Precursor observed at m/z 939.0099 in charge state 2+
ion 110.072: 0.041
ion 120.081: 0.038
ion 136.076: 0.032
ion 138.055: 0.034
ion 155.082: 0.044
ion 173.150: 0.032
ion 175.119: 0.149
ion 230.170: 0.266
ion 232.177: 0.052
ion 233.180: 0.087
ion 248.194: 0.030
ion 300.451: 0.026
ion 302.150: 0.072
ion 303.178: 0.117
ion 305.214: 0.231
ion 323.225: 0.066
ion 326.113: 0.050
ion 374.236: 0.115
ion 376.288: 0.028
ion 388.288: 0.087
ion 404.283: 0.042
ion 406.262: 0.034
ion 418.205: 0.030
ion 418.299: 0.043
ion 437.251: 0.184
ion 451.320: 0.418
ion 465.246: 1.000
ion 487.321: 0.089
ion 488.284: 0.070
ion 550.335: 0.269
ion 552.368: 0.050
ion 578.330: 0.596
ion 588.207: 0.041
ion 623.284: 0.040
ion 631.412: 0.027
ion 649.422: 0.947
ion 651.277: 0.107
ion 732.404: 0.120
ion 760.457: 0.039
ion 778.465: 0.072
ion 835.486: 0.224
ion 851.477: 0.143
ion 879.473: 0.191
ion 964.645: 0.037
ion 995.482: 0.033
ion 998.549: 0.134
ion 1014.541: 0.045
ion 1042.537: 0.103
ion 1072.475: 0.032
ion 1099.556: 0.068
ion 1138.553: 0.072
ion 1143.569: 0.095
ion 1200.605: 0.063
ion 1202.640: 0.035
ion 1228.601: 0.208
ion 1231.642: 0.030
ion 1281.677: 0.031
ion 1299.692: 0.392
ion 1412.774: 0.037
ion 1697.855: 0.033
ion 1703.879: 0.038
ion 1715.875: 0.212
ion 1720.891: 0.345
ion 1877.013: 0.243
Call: (+304.21)-C(+57.02)LPGFYGEPTK(+304.21) [confident]
Modifications: a TMTpro tag on the N-terminus, carbamidomethylation on C1 and a TMTpro tag on K11
Calculated monoisotopic mass: 1876.0050 Da
Mass error: +0.1 ppm
Explained intensity: 71%
Backbone bonds with an ion: 10 of 10
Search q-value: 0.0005
Source protein: Laminin subunit alpha-2 (LAMA2, P24043)
Location: 788-798
Protein's organism: Homo sapiens
Order taken from the database: none
Peak assignments: 120.081 immonium F, 136.076 immonium Y, 155.082 int PG, 302.150 int PGF, 305.214 whole tag, 437.251 a1, 451.320 y1, 465.246 b1, 550.335 a2, 552.368 y2, 578.330 b2, 631.412 y3-H2O, 649.422 y3, 651.277 int PGFYGE, 732.404 b4, 760.457 y4-H2O, 778.465 y4, 835.486 y5, 851.477 a5, 879.473 b5, 998.549 y6, 1014.541 a6, 1042.537 b6, 1099.556 b7, 1200.605 a8, 1202.640 y8, 1228.601 b8, 1281.677 y9-H2O, 1299.692 y9, 1412.774 y10, 1877.013 precursor

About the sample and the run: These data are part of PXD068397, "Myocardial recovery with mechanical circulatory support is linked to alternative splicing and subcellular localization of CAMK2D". The sample was obtained from Homo sapiens. Proteins were subjected to digestion with trypsin. Acquisition was done on Q Exactive HF-X. The software merged each recognised isotope cluster into one peak at charge 1.